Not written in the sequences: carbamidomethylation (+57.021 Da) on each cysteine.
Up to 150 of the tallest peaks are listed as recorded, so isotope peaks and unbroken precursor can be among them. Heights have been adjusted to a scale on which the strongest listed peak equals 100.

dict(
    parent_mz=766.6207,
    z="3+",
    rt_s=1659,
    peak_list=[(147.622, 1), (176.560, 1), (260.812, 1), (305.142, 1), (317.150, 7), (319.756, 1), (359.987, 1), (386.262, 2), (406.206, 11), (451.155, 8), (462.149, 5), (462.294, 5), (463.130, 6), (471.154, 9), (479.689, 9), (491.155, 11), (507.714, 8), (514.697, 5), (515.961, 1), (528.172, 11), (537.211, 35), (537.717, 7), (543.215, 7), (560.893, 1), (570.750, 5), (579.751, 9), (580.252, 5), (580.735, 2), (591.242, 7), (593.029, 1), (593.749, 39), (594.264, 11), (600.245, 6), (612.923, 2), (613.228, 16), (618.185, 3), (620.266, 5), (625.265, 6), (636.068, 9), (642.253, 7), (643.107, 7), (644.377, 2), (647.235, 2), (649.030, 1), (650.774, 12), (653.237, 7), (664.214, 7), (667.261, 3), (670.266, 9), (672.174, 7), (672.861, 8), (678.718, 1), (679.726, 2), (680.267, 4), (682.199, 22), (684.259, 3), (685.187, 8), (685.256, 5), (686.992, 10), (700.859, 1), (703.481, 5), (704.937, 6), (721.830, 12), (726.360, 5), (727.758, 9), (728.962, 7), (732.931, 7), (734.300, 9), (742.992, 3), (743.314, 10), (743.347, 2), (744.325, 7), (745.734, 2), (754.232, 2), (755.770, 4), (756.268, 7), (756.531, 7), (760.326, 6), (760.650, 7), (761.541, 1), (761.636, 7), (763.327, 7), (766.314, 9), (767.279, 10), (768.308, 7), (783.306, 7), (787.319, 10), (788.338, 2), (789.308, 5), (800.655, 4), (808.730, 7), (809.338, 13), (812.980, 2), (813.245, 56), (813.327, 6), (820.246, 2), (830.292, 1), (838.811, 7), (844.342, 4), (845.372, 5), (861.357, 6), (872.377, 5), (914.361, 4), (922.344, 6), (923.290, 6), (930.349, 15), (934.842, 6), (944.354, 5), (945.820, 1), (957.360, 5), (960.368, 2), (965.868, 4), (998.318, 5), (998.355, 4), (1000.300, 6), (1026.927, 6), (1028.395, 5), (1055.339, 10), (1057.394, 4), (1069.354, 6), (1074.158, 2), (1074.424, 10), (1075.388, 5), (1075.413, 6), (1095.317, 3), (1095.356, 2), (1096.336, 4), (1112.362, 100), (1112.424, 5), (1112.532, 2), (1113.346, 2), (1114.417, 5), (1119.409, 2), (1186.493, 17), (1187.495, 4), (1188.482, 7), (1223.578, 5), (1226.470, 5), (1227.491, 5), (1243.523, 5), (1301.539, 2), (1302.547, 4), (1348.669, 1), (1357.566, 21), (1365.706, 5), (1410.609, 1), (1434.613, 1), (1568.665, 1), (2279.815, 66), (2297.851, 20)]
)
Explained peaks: 682.199 y4; 813.245 y5 +M; 471.154 y6²⁺ +Q; 998.318 y7 +G; 1055.339 y8 +G; 528.172 y8²⁺; 1112.362 y9 +G; 613.228 y10²⁺ +L; 727.758 y12²⁺ +DN; 756.268 y13²⁺ +G; 787.319 b8; 844.342 b9 +G; 537.211 b11²⁺ +DN; 1186.493 b12 +L; 593.749 b12²⁺; 1243.523 b13 +G; 650.774 b14²⁺ +G; 1357.566 b15 +G; 743.314 b16²⁺ +Q; 930.349 b18²⁺ +MY(ph); 923.290 y6-H2O; 462.149 y6-H2O²⁺; 491.155 y7-NH3²⁺; 957.360 y8-H3PO4; 934.842 y17-NH3²⁺; 642.253 b14-NH3²⁺; 734.300 b16-H2O²⁺; 2297.851 parent; 537.717 b11²⁺ M+1; 1187.495 b12 M+1
Possible peptides: {"HSMGPGGYGDNLGGGQMY(ph)S(ph)PR": "99%"}
Modified residues: phosphorylation on Y18 and phosphorylation on S19 | Elemental formula: C89H134N28O36P2S2 | Theoretical neutral mass: 2296.8432 Da | Explained intensity: 44% | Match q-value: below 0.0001 | From protein: Pre-B-cell leukemia transcription factor 2 (PBX2, P40425) | Observed mass: 2296.840 Da | Residues the ladder does not order: H1-Y8, D10-N11, S19-R21

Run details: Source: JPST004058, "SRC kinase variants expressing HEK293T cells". The sample material stems from Homo sapiens. Experimental condition: strain: HEK293T; material: cell lysate; extract: TiO2 phosphopeptide enrichment. Proteins were proteolysed with trypsin.